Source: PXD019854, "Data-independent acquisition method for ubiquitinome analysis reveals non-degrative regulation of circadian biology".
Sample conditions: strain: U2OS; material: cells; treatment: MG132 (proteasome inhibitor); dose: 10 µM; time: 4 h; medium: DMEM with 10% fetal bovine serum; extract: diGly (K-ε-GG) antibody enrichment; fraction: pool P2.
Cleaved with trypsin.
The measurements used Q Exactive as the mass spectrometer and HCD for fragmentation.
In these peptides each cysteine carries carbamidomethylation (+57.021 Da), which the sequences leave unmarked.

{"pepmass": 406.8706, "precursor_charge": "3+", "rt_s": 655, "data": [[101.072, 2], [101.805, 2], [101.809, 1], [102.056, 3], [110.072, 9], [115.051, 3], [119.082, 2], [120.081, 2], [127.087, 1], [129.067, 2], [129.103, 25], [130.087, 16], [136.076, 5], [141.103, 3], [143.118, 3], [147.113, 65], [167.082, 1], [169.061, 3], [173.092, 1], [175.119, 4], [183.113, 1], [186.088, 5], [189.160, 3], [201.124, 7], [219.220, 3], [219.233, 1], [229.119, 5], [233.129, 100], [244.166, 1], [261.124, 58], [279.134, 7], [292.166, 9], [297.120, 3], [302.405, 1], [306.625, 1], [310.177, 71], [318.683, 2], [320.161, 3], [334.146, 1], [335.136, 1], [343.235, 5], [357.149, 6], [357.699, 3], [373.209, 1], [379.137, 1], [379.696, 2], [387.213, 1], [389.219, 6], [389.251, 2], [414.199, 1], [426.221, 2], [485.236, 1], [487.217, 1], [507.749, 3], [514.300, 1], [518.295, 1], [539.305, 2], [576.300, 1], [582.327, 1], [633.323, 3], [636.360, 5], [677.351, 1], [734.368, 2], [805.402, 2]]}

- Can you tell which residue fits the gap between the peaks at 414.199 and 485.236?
  Spacing 71.037 -> alanine (A), residue mass 71.037.

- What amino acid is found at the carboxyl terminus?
  K, lysine.

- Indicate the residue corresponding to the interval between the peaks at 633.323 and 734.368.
  The two peaks differ by 101.045; this matches threonine (T), residue mass 101.048.

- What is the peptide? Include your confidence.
  VEGQATDEK(+114.04)K [firm]

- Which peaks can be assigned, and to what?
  [(147.113, "y1"), (129.103, "y1-H2O"), (130.087, "y1-NH3"), (201.124, "a2"), (229.119, "b2"), (633.323, "y4"), (102.056, "E immonium"), (389.251, "y2"), (734.368, "y5"), (805.402, "y6"), (101.072, "Q immonium"), (518.295, "y3"), (414.199, "b4"), (487.217, "internal DEK(+114.04)"), (485.236, "b5")]

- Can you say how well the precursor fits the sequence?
  Error +1.0 ppm vs. calculated m/z 406.8702.